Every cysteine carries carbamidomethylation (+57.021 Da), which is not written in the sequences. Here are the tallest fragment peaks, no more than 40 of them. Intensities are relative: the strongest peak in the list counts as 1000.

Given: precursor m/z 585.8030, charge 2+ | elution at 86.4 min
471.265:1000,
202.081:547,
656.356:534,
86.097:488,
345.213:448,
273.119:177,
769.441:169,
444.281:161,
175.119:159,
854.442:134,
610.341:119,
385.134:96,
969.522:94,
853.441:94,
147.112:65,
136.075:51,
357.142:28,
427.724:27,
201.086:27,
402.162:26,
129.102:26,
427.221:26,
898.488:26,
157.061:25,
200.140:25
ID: SNAELPDVPTK, probability 0.99
Modifications: none
Molecular formula: C50H83N13O19
Calculated monoisotopic mass: 1169.5928 Da
Mass error: -1.2 ppm
Share of listed intensity explained: 63%
Bonds covered: 7 of 10
Protein match: Flagellin FlaG (PP_4377, Q88ES6)
Position in protein: 28-38
Protein's organism: Pseudomonas putida
Observed mass: 1169.591 Da
Residues whose order the peaks leave open: S1-N2, P6-D7, P9-T10
Identified fragments: 86.097 = L/I immonium, 129.102 = y(1)-H2O, 147.112 = y(1), 201.086 = internal AE, 202.081 = b(2), 273.119 = b(3), 345.213 = y(3), 385.134 = b(4)-NH3, 402.162 = b(4), 444.281 = y(4), 656.356 = y(6), 769.441 = y(7), 898.488 = y(8), 969.522 = y(9)

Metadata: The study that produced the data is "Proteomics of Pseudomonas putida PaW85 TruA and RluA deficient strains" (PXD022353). The sample derives from Pseudomonas putida KT2440. Sample details: strain: PaW85 (KT2440 isogenic); material: whole cells; genotype: truA deletion; medium: M9 glucose + casamino acids; time: mid-log phase. Proteolysis was carried out with trypsin. Run on LTQ Orbitrap XL.